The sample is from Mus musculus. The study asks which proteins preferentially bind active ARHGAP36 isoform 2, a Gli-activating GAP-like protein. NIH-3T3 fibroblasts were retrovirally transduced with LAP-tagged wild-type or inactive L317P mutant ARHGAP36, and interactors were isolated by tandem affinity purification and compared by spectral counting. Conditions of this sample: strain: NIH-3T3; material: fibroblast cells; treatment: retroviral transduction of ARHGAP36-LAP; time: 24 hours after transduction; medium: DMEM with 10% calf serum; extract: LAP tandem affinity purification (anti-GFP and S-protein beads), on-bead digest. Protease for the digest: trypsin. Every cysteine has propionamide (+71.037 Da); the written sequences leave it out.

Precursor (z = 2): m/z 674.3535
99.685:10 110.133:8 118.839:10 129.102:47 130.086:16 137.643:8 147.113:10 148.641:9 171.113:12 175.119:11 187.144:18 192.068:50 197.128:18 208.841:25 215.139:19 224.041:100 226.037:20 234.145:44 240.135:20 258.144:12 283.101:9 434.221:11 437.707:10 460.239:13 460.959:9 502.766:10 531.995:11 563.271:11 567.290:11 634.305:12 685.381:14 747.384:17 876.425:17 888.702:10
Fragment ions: y1 +K at 147.113; y2 +S at 234.145; y4 +AE at 434.221; y5 +E at 563.271; y6 +A at 634.305; y7 +L at 747.384; y8 +E at 876.425; y9^2 +K at 502.766; y10^2 +E at 567.290; b2 +LT at 215.139; y1-H2O at 129.102; y1-NH3 at 130.086; b2-H2O at 197.128; a2 at 187.144
Peptide: LTEKELAEAESK (99%)
Modified residues: none
Molecular formula: C57H98N14O23
Calculated mass: 1346.6929 Da
Precursor mass error: -0.4 ppm
Matched intensity: 41%
Cleavages seen: 9 of 11
Measured neutral mass: 1346.692 Da
Order not shown by the fragments: L1-T2, A9-E10